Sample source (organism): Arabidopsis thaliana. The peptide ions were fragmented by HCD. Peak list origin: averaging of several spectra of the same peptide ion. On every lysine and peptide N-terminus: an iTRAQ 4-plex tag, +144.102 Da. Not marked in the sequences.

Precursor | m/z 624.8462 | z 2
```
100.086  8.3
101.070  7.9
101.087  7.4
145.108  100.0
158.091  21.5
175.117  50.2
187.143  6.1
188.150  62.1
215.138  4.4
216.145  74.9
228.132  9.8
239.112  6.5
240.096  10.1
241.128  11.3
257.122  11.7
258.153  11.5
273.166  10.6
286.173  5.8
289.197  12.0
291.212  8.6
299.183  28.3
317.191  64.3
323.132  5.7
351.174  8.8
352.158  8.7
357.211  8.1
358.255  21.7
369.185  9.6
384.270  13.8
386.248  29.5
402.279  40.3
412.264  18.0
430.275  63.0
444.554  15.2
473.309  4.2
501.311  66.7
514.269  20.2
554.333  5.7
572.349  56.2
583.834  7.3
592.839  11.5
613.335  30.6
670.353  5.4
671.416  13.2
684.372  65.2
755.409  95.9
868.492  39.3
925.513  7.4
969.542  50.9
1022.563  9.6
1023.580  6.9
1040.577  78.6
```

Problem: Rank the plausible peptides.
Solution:
  ATLAAVQQM(+15.99)R	99%

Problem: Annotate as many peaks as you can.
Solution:
mz,ion
101.07,immonium Q
145.11,tag ion
158.09,y1-NH3
175.12,y1
187.14,internal-TL-CO
188.15,a1
215.14,internal-TL
216.15,b1
228.13,internal-VQ
257.12,internal-QQ
258.15,y2-CH4SO
286.17,internal-TLA
289.20,a2
299.18,b2-H2O
317.19,b2
357.21,internal-TLAA
402.28,a3
412.26,b3-H2O
430.28,b3
473.31,a4
501.31,b4
514.27,y4-CH4SO
554.33,b5-H2O
572.35,b5
592.84,prec-CH4SO 2+
613.34,y5-CH4SO
671.42,b6
684.37,y6-CH4SO
755.41,y7-CH4SO
868.49,y8-CH4SO
969.54,y9-CH4SO

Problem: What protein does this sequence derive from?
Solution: Small ribosomal subunit protein uS5c (rps5, P93014), residues 276 to 285.

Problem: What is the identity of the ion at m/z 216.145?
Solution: mz=216.145; ion=b1; description=the first residue (A), charge 1+